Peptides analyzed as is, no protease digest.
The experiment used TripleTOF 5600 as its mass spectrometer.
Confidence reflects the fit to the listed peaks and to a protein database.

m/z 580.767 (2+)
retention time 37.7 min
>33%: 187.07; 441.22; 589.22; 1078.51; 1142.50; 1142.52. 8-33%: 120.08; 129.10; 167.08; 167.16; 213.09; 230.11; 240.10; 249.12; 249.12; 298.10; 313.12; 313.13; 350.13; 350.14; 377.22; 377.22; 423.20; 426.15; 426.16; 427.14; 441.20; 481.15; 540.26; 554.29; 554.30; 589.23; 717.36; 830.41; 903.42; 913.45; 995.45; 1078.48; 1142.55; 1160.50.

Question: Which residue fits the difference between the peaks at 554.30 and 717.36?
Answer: The separation is 163.06, consistent with tyrosine (Y) at residue mass 163.06.

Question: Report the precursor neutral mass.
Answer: 1159.519 Da, the result of (m/z minus 1.00728) times 2.

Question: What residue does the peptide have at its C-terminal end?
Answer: F (phenylalanine).

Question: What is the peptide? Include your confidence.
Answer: QEGEYIKM[Oxidation]F
Probability correct: 0.99

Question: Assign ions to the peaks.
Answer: 313.12 = y2, 441.22 = y3, 554.30 = y4, 717.36 = y5, 903.42 = y7, 995.45 = b8, 377.22 = y3-CH4SO, 240.10 = b2-H2O, 298.10 = b3-NH3, 426.16 = b4-H2O, 427.14 = b4-NH3, 589.23 = b5-H2O, 830.41 = b7-H2O, 230.11 = a2

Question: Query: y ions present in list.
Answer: y2, y3, y4, y5 and y7.

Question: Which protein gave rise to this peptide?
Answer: Echinoderm microtubule-associated protein-like 4 (EML4, Q9HC35), residues 222 to 230.

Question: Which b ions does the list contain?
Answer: b8.